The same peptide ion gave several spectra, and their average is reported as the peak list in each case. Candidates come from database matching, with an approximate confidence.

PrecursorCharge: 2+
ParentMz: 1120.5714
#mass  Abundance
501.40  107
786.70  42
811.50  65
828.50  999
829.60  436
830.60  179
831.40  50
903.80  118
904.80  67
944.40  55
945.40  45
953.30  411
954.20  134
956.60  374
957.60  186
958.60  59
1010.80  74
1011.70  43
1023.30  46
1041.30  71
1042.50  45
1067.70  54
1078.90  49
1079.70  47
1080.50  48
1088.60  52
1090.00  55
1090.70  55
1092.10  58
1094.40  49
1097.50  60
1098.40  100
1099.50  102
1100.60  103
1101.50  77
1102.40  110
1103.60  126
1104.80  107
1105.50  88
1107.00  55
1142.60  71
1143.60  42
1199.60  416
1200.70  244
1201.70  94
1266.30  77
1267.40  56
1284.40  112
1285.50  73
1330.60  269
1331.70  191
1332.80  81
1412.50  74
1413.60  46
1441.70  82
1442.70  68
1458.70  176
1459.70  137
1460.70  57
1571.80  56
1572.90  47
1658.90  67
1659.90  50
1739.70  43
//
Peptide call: YGDVFSLQMGWKPMVIVNR
Estimated confidence: almost certain
Modifications: none; Formula: C103H158N26O26S2; Intensity explained: 69%; Cleavages seen: 11 of 18; Protein match: Cytochrome P450 2D10 (Cyp2d10, P12939); Protein positions: 68-86
Assigned peaks: y4 = 501.40, y7-NH3 = 811.50, y7 = 828.50, y7 13C = 829.60, y15++ = 903.80, y16++ = 953.30, y8 = 956.60, y8 13C = 957.60, b9-H2O = 1023.30, b9 = 1041.30, b9 13C = 1042.50, b10-H2O = 1080.50, b10 = 1098.40, y9 = 1142.60, y9 13C = 1143.60, y10 = 1199.60, y10 13C = 1200.70, b11 = 1284.40, b11 13C = 1285.50, y11 = 1330.60, y11 13C = 1331.70, b12 = 1412.50, b12 13C = 1413.60, y12-NH3 = 1441.70, y12-NH3 13C = 1442.70, y12 = 1458.70, y12 13C = 1459.70, y13 = 1571.80, y13 13C = 1572.90, y14 = 1658.90, y14 13C = 1659.90, b15 = 1739.70

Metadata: Sampled organism(s): Rattus norvegicus. MS/MS fragmentation: CID. Expect fragment mass errors of up to 0.5 m/z.